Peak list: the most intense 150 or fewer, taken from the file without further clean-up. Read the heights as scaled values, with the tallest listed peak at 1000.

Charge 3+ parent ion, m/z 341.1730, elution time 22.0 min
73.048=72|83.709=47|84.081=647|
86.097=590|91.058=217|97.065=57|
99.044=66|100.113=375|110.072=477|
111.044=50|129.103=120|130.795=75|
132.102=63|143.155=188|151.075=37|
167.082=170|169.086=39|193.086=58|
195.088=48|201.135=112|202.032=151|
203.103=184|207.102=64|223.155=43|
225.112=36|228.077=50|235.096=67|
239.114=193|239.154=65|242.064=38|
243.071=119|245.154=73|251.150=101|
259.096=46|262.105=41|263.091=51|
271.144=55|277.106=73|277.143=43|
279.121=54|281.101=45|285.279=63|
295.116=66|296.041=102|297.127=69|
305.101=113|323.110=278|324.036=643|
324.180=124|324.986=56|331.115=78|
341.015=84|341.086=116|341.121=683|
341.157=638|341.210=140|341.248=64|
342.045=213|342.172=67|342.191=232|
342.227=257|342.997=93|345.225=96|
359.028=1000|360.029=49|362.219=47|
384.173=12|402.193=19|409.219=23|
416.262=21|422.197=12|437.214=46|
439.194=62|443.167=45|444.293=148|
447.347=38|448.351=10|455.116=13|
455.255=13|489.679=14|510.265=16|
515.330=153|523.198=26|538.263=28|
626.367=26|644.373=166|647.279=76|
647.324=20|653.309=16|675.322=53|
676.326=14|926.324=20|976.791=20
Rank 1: THAEVHQSL (0.98)
PTMs: none
Chemical formula: C43H68N14O15
Calculated mass: 1020.4989 Da
Explained intensity: 13%
Cleavages seen: 6 of 8
Protein: HEAT repeat-containing protein 5A (HEATR5A, Q86XA9)
Observed mass: 1020.497 Da
Order not fixed by the main ion series: T1-H2, A3-E4
Interpreted peaks: Imm-L/I 86.097; Imm-H 110.072; b2 239.114; y1 132.102; b4 439.194; b6 675.322; b5 538.263; a6 647.324; b7 2+ 402.193; a5 510.265; b6 iso1 676.326

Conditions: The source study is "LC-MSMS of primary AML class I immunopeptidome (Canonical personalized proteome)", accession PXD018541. Sampled organism(s): Homo sapiens. Sample conditions: material: leukemic blasts; clinical group: acute myeloid leukemia; extract: MHC class I peptides. Measurement was carried out with no protease digestion. Instrument for these spectra: Q Exactive HF.